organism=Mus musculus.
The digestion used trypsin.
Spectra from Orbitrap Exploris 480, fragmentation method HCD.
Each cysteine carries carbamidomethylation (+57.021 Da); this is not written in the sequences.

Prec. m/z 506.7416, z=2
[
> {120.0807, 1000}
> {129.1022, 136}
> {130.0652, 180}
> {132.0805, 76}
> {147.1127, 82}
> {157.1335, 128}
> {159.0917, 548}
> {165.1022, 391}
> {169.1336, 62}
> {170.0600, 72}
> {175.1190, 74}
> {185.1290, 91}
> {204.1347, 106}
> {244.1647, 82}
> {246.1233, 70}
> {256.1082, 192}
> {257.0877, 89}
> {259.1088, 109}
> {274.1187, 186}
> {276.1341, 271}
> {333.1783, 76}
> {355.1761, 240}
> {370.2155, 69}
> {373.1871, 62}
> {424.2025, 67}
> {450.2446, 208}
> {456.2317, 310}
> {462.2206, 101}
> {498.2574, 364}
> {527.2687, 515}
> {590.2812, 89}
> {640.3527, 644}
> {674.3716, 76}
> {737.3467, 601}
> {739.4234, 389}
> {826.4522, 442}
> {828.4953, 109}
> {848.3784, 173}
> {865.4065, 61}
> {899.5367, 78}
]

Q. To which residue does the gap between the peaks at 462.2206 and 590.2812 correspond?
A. The separation is 128.0606, consistent with glutamine (Q) at residue mass 128.0586.

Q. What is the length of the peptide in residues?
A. Residues: 8.

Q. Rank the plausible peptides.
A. FQFQEEGK (secure, 99%)

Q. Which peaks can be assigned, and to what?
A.
* 147.11 = y1
* 204.13 = y2
* 333.18 = y3
* 462.22 = y4
* 590.28 = y5
* 737.35 = y6
* 865.41 = y7
* 276.13 = b2
* 129.10 = y1-H2O
* 848.38 = y7-NH3
* 424.20 = y7-H2O(2+)
* 259.11 = b2-NH3
* 120.08 = imm. F

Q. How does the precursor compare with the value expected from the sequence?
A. From the calculated m/z, 506.7404, an error of +2.5 ppm follows.

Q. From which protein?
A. Actin-related protein 2/3 complex subunit 2 (Arpc2, Q9CVB6), residues 129 to 136.

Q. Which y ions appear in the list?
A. y1, y2, y3, y4, y5, y6 and y7.